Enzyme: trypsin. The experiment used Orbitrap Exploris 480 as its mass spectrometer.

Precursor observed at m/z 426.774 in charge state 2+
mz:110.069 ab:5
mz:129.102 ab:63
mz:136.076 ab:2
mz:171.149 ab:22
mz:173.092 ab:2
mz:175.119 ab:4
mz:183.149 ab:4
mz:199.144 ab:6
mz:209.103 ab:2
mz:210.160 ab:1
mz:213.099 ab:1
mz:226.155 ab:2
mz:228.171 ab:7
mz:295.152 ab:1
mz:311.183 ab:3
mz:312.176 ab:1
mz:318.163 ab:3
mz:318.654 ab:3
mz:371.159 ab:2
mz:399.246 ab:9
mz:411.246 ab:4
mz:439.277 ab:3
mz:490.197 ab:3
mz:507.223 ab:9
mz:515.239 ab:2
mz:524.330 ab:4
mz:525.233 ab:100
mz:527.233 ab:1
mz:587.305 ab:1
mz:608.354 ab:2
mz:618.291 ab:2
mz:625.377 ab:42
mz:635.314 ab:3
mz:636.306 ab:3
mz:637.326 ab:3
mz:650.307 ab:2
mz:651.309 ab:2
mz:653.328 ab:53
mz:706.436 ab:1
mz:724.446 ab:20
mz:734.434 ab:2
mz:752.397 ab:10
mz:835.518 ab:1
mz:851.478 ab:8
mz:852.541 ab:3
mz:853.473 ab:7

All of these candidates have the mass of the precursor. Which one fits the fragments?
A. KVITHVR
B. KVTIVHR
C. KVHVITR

B. A count of matched b and y ions gives 5 for A, 7 for B and 4 for C.

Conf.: confident, 99%
Interpreted peaks: 625.377: y5, 724.446: y6, 228.171: b2, 110.069: H immonium, 175.119: y1, 411.246: y3, 524.330: y4, 852.541: parent, 608.354: y5-NH3, 312.176: y2, 706.436: y6-H2O, 210.160: b2-H2O, 295.152: y2-NH3